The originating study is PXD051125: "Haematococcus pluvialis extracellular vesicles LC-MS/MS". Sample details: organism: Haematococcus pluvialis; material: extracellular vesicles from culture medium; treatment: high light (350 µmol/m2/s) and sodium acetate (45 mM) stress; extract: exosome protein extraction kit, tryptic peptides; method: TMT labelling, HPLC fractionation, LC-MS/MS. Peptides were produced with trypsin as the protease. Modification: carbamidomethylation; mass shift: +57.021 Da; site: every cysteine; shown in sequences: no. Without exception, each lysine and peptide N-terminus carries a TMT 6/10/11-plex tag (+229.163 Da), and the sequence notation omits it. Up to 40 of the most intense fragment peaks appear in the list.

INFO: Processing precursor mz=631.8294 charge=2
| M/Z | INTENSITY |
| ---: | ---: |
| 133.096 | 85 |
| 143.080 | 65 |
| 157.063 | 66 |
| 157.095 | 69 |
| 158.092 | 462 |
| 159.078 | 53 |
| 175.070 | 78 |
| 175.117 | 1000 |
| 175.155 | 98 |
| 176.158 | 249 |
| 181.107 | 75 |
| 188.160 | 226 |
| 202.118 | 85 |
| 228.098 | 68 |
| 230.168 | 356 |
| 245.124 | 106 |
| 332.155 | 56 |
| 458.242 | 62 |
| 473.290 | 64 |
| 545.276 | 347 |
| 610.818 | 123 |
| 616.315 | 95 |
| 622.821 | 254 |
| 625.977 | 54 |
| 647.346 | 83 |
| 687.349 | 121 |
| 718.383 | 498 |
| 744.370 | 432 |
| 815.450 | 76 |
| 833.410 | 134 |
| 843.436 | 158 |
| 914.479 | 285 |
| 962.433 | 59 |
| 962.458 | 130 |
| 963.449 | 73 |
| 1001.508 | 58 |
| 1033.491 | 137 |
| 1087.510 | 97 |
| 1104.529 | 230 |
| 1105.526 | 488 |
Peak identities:
- y(1) +R, 175.117
- y(7), 647.346
- y(8) +A, 718.383
- y(9) +D, 833.410
- y(10) +E, 962.458
- b(3) +AED, 545.276
- b(4) +A, 616.315
- b(5) +A, 687.349
- b(6) +G, 744.370
- b(7) +V, 843.436
- b(8) +A, 914.479
- b(9) +S, 1001.508
- y(1)-NH3, 158.092
- y(2)-NH3, 245.124
- y(3)-NH3, 332.155
- a(7), 815.450
- p-H2O^2, 622.821
- internal-AA, 143.080
- internal-AS, 159.078
- internal-SS, 175.070
- tag ion, 230.168
Possible sequences:
1. AEDAAGVASSR, 0.99
Elemental formula: C48[13C]4H88N15[15N]O20; Theoretical neutral mass: 1261.6465 Da; Matched intensity: 67%; Cleavages seen: 10 of 10; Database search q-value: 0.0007